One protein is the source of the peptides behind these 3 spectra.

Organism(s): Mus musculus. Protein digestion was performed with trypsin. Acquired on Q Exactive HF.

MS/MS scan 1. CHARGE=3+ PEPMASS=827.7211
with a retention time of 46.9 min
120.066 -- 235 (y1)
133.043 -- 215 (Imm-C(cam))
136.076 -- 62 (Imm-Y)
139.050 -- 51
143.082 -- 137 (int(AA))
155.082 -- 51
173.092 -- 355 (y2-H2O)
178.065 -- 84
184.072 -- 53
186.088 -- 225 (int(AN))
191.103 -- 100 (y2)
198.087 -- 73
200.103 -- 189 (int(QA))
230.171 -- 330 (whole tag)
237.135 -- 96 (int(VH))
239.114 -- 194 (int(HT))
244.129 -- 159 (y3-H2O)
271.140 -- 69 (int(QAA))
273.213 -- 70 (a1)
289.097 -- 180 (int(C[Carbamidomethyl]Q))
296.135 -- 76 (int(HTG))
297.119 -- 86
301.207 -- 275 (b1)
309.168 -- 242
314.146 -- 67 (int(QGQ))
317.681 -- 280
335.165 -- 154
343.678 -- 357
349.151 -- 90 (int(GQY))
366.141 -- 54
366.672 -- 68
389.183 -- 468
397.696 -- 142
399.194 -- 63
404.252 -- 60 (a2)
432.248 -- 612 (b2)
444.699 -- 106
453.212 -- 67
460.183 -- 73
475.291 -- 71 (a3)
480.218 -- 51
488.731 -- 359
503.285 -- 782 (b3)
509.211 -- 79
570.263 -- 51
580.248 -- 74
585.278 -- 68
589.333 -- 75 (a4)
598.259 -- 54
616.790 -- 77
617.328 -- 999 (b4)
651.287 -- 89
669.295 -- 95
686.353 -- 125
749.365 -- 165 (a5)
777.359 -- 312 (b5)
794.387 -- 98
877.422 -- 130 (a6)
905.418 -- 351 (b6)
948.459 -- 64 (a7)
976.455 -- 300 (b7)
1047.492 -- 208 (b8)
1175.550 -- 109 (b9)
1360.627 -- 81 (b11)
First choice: [TMT6plex]-AMANC[Carbamidomethyl]QAAQGQYVHTGSSGAAAT
Confidence: very strong

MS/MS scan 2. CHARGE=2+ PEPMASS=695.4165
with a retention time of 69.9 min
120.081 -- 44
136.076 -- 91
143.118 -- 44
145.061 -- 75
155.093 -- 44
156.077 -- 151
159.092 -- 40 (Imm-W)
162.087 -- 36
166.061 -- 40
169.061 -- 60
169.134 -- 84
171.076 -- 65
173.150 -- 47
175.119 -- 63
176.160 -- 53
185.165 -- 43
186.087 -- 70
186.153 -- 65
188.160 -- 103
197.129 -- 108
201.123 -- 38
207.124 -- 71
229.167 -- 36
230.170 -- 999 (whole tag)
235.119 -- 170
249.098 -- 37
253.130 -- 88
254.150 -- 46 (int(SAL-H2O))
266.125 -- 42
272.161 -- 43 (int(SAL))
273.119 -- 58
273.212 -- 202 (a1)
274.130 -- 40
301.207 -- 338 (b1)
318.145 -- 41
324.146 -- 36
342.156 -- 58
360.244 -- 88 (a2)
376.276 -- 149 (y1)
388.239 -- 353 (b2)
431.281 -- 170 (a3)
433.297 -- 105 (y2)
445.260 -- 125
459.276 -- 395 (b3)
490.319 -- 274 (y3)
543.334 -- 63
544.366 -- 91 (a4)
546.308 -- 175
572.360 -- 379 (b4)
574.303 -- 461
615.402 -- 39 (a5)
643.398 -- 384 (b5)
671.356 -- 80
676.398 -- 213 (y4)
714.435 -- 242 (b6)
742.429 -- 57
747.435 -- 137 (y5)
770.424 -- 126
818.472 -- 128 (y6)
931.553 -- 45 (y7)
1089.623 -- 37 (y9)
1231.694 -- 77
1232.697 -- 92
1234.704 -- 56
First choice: [TMT6plex]-ASALAAWGGK[TMT6plex]
Confidence: very strong

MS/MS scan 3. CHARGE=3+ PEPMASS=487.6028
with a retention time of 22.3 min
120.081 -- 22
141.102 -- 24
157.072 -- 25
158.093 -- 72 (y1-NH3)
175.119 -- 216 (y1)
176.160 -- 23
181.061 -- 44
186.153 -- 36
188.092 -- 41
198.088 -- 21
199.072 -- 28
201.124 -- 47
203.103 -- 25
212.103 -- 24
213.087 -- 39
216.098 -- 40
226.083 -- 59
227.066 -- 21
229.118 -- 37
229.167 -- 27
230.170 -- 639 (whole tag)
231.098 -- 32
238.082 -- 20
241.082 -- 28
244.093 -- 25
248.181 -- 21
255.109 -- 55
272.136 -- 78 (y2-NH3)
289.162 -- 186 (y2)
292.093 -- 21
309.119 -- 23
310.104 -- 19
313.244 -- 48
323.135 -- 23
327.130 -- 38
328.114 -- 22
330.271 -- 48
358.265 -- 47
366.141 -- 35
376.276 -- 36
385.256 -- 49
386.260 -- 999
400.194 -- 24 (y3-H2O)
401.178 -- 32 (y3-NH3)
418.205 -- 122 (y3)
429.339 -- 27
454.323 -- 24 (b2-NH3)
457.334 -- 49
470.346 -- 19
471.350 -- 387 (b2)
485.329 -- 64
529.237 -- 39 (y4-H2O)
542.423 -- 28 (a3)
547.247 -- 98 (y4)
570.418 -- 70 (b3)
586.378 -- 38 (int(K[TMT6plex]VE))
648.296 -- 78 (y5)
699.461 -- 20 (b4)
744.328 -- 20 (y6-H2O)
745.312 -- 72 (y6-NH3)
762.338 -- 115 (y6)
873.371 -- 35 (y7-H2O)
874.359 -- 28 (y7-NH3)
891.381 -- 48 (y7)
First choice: IK[TMT6plex]VENTEENR
Confidence: very strong

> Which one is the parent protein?
Fructose-bisphosphate aldolase B (Aldob, Q91Y97).

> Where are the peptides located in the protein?
IKVENTEENR (47-56), ASALAAWGGK (308-317), AMANCQAAQGQYVHTGSSGAAAT (332-354).

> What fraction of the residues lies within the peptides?
12% of the protein: 43 of 364 residues.